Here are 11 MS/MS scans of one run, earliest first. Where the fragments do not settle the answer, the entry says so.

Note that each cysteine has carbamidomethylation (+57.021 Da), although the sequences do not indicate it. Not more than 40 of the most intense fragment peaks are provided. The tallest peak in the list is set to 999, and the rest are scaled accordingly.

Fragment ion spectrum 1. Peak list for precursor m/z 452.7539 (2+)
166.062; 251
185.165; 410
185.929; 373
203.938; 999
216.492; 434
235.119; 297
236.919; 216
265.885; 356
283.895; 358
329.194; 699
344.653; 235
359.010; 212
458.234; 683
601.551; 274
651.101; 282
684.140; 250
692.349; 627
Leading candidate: IVPHEPGR (confidence 0.90)
Elemental formula: C40H65N13O11
Matched intensity: 35%
Bond coverage: 3 of 7
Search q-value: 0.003
From protein: NmrA-like domain-containing protein (KXV57_008652, A0A8H4IEG9)
Taxon: Aspergillus fumigatus
Ion assignments: 329.19 y3+ | 458.23 y4+ | 692.35 y6+ | 185.17 a2+

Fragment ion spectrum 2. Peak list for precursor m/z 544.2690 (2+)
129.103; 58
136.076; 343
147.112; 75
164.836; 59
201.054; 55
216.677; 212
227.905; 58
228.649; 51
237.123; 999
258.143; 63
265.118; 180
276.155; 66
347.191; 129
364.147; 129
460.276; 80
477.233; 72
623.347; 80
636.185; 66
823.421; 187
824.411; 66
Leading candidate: TYAEYLAEK (confidence 0.99)
Elemental formula: C50H74N10O17
Matched intensity: 79%
Bond coverage: 5 of 8
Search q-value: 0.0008
From protein: Hyaluronan/mRNA-binding protein domain-containing protein (KXV57_006354, A0A229WMU7)
Taxon: Aspergillus fumigatus
Ion assignments: 147.11 y1+ | 276.16 y2+ | 347.19 y3+ | 460.28 y4+ | 823.42 y7+ | 265.12 b2+ | 129.10 y1-H2O+ | 258.14 y2-H2O+ | 237.12 a2+ | 364.15 int. YAE | 477.23 int. AEYL | 136.08 imm. Y

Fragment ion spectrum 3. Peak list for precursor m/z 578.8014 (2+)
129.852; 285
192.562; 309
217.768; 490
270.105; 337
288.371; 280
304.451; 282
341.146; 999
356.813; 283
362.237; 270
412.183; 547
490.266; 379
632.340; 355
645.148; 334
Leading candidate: (pyro)-QSAAALAAGQGTK (confidence 0.90)
Elemental formula: C48H81N15O18
Matched intensity: 51%
Bond coverage: 5 of 12
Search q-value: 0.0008
From protein: Eukaryotic translation initiation factor 3 subunit A (tif32, Q4WJQ1)
Taxon: Aspergillus fumigatus
Ion assignments: 490.27 y5+ | 632.34 y7+ | 270.11 b3+ | 341.15 b4+ | 412.18 b5+

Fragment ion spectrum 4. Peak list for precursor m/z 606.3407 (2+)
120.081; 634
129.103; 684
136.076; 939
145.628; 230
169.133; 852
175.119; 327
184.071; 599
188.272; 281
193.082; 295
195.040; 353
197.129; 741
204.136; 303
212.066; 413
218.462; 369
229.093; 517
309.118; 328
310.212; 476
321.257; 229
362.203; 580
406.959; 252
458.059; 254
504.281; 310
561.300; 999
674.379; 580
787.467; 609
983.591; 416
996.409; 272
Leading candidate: NNPVLIGAAGTGK (confidence 0.99)
Elemental formula: C52H90N16O17
Matched intensity: 48%
Bond coverage: 7 of 12
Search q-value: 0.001
From protein: DNA mismatch repair protein MSH5 (KXV57_005058, A0A9P8NJA1)
Taxon: Aspergillus fumigatus
Ion assignments: 204.14 y2+ | 362.20 y4+ | 504.28 y6+ | 561.30 y7+ | 674.38 y8+ | 787.47 y9+ | 983.59 y11+ | 229.09 b2+ | 129.10 y1-H2O+ | 212.07 b2-NH3+ | 309.12 b3-NH3+ | 310.21 int. PVL

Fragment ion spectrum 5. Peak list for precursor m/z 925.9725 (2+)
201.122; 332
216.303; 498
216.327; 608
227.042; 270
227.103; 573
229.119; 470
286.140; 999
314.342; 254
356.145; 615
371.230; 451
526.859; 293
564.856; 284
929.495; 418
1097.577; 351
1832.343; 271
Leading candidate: VEGLPEEPAPLTNEDIK (confidence 0.90)
Elemental formula: C81H131N19O30
Matched intensity: 48%
Bond coverage: 4 of 16
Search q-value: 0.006
From protein: Sulfite reductase [NADPH] subunit beta (KXV57_007963, A0A229WKL9)
Taxon: Aspergillus fumigatus
Ion assignments: 929.50 y8+ | 1097.58 y10+ | 229.12 b2+ | 286.14 b3+ | 201.12 a2+ | 356.15 int. PEE

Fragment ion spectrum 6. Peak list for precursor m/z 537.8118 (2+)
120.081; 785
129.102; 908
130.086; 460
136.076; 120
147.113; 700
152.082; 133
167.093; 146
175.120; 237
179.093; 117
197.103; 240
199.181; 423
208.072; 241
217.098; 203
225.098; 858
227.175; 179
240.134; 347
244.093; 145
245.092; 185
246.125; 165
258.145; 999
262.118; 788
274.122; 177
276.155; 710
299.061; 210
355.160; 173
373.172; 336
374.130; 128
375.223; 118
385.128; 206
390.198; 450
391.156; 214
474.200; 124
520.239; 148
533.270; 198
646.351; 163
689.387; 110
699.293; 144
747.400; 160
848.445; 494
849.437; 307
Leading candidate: LLTTLTQER (confidence 0.90)
Elemental formula: C46H83N13O16
Matched intensity: 14%
Bond coverage: 5 of 8
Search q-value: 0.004
From protein: Eukaryotic translation initiation factor 5B (KXV57_009449, A0A8H4ICF4)
Taxon: Aspergillus fumigatus
Ion assignments: 175.12 y1+ | 533.27 y4+ | 646.35 y5+ | 747.40 y6+ | 848.45 y7+ | 227.18 b2+ | 199.18 a2+

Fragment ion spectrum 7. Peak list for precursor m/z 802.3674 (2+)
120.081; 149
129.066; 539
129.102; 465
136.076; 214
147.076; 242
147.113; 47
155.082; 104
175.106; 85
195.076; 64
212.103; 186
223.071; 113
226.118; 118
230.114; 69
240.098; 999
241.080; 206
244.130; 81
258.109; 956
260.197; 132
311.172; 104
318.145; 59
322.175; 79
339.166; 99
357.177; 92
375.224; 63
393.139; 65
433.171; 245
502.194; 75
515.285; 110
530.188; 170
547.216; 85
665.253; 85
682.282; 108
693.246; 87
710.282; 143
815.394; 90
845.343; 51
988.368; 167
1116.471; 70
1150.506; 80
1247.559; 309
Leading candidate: EQVPGYDNYYDKL (confidence 0.99)
Elemental formula: C73H102N16O25
Matched intensity: 57%
Bond coverage: 6 of 12
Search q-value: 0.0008
From protein: Elongation factor 2 (COT3, A0A8H4IDG8)
Taxon: Aspergillus fumigatus
Ion assignments: 260.20 y2+ | 375.22 y3+ | 815.39 y6+ | 1150.51 y9+ | 1247.56 y10+ | 258.11 b2+ | 357.18 b3+ | 240.10 b2-H2O+ | 241.08 b2-NH3+ | 339.17 b3-H2O+ | 230.11 a2+ | 155.08 int. PG | 244.13 int. DK | 318.15 int. PGY | 393.14 int. YDN | 433.17 int. PGYD | 547.22 int. PGYDN | 710.28 int. PGYDNY | 136.08 imm. Y

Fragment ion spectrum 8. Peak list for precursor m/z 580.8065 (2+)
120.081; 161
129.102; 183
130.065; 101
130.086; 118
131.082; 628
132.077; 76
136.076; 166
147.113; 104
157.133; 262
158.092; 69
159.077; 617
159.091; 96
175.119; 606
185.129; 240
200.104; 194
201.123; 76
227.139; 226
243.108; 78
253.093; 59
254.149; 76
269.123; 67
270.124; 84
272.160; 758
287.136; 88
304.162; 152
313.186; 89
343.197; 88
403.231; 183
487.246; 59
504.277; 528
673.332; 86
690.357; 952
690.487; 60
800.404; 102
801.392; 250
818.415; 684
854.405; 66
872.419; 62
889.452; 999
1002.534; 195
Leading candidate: SALAQWTVER (confidence 0.99)
Elemental formula: C51H81N15O16
Matched intensity: 84%
Bond coverage: 8 of 9
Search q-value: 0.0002
From protein: Nephrocystin 3-like N-terminal domain-containing protein (KXV57_000471, A0A9P8N8D5)
Taxon: Aspergillus fumigatus
Ion assignments: 175.12 y1+ | 304.16 y2+ | 403.23 y3+ | 504.28 y4+ | 690.36 y5+ | 818.42 y6+ | 889.45 y7+ | 1002.53 y8+ | 159.08 b2+ | 272.16 b3+ | 343.20 b4+ | 158.09 y1-NH3+ | 287.14 y2-NH3+ | 487.25 y4-NH3+ | 673.33 y5-NH3+ | 800.40 y6-H2O+ | 801.39 y6-NH3+ | 872.42 y7-NH3+ | 254.15 b3-H2O+ | 131.08 a2+ | 157.13 int. AL-CO | 185.13 int. AL | 200.10 int. AQ | 201.12 int. TV | 313.19 int. LAQ | 159.09 imm. W

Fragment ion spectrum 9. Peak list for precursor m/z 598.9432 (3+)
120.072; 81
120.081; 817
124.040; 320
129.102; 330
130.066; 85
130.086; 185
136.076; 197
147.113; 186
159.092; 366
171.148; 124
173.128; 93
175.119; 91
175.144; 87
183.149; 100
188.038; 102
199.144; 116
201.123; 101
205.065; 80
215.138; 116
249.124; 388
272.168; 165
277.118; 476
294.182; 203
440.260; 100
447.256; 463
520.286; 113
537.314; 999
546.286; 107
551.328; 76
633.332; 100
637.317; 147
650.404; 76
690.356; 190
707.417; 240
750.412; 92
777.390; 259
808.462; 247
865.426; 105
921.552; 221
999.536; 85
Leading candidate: none found

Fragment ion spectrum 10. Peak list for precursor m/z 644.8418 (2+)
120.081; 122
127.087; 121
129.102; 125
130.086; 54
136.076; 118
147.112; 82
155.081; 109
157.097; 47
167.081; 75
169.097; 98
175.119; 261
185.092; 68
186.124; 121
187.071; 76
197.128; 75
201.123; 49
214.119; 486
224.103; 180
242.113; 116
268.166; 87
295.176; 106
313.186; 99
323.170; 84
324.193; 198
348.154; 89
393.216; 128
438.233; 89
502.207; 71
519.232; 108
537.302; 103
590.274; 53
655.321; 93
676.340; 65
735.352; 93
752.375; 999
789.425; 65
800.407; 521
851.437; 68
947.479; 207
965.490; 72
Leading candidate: (pyro)-QIVNVPSYMVR (confidence 0.98)
Elemental formula: C58H93N15O16S
Matched intensity: 58%
Bond coverage: 5 of 10
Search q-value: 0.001
From protein: 40S ribosomal protein S9 (RPS9, A0A9P8SRP0)
Taxon: Aspergillus fumigatus
Ion assignments: 175.12 y1+ | 655.32 y5+ | 752.38 y6+ | 851.44 y7+ | 965.49 y8+ | 324.19 b3+ | 438.23 b4+ | 537.30 b5+ | 735.35 y6-NH3+ | 947.48 y8-H2O+ | 197.13 a2+ | 157.10 int. PS-CO | 167.08 int. PS-H2O | 185.09 int. PS | 186.12 int. VN-CO | 214.12 int. VN | 313.19 int. VNV | 348.15 int. PSY | 136.08 imm. Y
Probable co-eluting peptide: GPSVFPLAPCSR/2 at m/z 644.33, with 155.08 b2+ | 242.11 b3+ | 519.23 y4+ | 590.27 y5+ | 800.41 y7+

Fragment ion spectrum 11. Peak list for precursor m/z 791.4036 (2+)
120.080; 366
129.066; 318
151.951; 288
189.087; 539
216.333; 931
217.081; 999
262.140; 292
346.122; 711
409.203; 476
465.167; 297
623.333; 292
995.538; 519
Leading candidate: TDELQTASLTLFDK (confidence 0.90)
Elemental formula: C69H112N16O26
Matched intensity: 70%
Bond coverage: 6 of 13
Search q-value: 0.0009
From protein: Iron-sulfur cluster biogenesis chaperone, mitochondrial (KXV57_007004, A0A229WGZ5)
Taxon: Aspergillus fumigatus
Ion assignments: 262.14 y2+ | 409.20 y3+ | 623.33 y5+ | 995.54 y9+ | 217.08 b2+ | 346.12 b3+ | 189.09 a2+ | 120.08 imm. F

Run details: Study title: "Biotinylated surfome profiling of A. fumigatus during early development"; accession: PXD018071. This one is from Aspergillus fumigatus CEA10. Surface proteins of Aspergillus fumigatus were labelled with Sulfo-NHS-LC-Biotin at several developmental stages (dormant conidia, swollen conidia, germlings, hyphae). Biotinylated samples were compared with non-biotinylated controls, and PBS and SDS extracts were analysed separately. The digest was prepared with trypsin. MS/MS acquired on Q Exactive HF.